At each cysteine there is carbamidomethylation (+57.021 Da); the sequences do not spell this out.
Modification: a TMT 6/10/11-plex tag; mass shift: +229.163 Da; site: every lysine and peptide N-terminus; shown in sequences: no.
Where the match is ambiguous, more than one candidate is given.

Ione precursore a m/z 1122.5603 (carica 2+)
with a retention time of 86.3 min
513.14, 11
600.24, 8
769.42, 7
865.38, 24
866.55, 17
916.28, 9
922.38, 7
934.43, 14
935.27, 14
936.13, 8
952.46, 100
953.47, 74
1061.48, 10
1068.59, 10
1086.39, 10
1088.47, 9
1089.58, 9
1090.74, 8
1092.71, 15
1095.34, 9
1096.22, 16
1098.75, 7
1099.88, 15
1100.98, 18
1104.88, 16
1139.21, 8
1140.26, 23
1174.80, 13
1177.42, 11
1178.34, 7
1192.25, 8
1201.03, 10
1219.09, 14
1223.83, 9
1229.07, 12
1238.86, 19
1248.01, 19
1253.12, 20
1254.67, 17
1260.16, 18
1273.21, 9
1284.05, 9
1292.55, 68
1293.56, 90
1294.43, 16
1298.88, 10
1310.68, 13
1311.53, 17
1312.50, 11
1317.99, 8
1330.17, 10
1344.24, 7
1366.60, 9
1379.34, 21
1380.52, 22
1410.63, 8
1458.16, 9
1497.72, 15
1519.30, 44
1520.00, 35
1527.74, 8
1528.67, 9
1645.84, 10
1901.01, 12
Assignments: none
Proposed peptide: unidentified

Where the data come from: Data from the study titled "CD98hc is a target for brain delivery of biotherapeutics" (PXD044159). Taxonomy: Homo sapiens. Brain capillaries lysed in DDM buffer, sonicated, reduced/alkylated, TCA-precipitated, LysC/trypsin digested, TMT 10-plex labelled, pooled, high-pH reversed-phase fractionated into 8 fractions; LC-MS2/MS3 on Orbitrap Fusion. Digestion was done with trypsin. Run on Orbitrap Fusion, fragmented with CID. Low-resolution MS/MS; allow 0.5 m/z on fragment masses.